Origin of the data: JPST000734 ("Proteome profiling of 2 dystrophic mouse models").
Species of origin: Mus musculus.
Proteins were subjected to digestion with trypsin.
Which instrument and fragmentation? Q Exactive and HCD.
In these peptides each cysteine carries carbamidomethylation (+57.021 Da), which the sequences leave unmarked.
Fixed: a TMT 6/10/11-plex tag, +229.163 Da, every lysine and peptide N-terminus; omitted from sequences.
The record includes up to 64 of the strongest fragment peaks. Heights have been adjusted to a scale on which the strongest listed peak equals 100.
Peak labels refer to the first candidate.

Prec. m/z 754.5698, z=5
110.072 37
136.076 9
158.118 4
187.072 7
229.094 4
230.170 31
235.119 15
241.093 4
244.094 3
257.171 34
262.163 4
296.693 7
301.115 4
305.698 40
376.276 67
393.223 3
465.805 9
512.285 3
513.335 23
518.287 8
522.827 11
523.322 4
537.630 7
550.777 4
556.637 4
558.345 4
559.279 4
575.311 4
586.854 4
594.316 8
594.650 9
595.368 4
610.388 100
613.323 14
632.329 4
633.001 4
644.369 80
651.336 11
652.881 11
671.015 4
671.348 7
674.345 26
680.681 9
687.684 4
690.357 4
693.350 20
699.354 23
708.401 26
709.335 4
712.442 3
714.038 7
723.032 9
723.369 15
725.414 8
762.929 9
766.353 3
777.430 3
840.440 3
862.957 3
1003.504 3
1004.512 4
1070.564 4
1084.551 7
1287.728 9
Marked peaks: y1+ (376.276), y2+ (513.335), y2++ (257.171), y3+ (610.388), y3++ (305.698), y4+ (725.414), y5+ (840.440), y6+ (1003.504), y7++ (559.279), y11++ (709.335), y13++ (766.353), b4++ (465.805), b5++ (522.827), b6++ (558.345), b7++ (586.854), b8+ (1287.728), b8++ (644.369), b9++ (708.401), b10+++ (518.287), b13+++ (575.311), b14+++ (594.316), b15+++ (613.323), b16+++ (632.329), b17+++ (651.336), b19+++ (699.354), b20+++ (723.032), int. GE (187.072), int. GGGG (229.094), int. PH (235.119), int. EN (244.094), int. GDQ (301.115), imm H (110.072), imm Y (136.076), tag ion (230.170), b14+++ 13C (594.650), b20+++ 13C (723.369)
Peptide call: LKTENAGDQHGGGGGGGSGAAGGGGGENYDDPHK - confident, 99%
Modified residues: only the fixed ones | Precursor mass error: +0.9 ppm | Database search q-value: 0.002 | Protein match: Heterogeneous nuclear ribonucleoprotein L (Hnrnpl, Q8R081) | Species: Mus musculus | Residues the ladder does not order: L1-E4, S18-G19, G24-E27